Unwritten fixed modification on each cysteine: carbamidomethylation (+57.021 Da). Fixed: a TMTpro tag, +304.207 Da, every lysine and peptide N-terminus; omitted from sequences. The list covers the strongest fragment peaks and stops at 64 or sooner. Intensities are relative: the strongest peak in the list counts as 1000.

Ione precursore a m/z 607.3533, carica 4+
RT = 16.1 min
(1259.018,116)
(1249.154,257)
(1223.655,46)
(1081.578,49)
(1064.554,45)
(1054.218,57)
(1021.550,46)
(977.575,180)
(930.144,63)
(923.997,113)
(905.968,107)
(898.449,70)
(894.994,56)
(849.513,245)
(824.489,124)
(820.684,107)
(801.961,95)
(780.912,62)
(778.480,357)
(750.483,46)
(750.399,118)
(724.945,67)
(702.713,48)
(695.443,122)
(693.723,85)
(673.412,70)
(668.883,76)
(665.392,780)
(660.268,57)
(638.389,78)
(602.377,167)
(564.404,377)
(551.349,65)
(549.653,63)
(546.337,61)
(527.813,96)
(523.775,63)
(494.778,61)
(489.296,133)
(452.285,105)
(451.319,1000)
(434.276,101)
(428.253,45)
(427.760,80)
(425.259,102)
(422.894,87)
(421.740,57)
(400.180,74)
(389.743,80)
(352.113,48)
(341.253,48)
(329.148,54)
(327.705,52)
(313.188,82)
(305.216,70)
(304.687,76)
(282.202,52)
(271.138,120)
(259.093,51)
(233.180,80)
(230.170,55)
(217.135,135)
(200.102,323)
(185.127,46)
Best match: FVGGIAQIIAAQEEMLK
Conf.: almost certain, 99%
Modifications: only the fixed ones
Intensity explained: 56%
Cleavages seen: 13 of 16
Source protein: Talin-2 (TLN2, Q9Y4G6)
Organism: Homo sapiens
Observed mass: 2425.384 Da
Identified fragments:
185.127,int IA
200.102,int AQ
259.093,int EE
271.138,int AAQ
305.216,intact tag
313.188,int IAQ
400.180,int AAQE
451.319,y1+
452.285,b1+
551.349,b2+
564.404,y2+
665.392,b4+
668.883,y9++
695.443,y3+
750.483,a5+
778.480,b5+
824.489,y4+
849.513,b6+
977.575,b7+
1064.554,y6-NH3+
1081.578,y6+
1223.655,y8+

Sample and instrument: The sample was taken from Homo sapiens. Enzymatic digestion was performed using trypsin. Instrument used: Orbitrap Astral. Fragmentation used: HCD.